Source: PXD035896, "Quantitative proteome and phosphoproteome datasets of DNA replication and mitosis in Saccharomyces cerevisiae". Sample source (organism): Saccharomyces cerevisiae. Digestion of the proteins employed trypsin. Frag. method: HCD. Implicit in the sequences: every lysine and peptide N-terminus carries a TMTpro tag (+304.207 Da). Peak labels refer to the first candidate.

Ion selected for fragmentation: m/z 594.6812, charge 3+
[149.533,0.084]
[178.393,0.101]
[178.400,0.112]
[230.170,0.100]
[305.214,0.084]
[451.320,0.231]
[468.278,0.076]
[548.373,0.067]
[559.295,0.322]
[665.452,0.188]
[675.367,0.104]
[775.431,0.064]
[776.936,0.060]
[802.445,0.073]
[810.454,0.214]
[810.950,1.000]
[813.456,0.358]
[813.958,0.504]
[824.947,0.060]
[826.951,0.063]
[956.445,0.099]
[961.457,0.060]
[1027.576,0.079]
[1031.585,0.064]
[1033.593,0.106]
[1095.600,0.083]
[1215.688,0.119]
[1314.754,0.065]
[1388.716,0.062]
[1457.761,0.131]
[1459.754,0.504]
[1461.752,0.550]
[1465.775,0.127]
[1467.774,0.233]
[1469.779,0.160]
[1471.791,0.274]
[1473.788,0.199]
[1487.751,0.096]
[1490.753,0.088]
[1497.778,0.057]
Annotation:
ion	m/z
y1 +K	451.320
y3 +TI	665.452
y8	1215.688
y9 +V	1314.754
b1 +Y	468.278
cleaved tag	305.214
Peptide matches:
- YVSQVVDTIK + a sodium ion in place of a proton (+21.982 Da) (site open) (40%)
- anything else (60%)
Precursor neutral mass: 1781.022 Da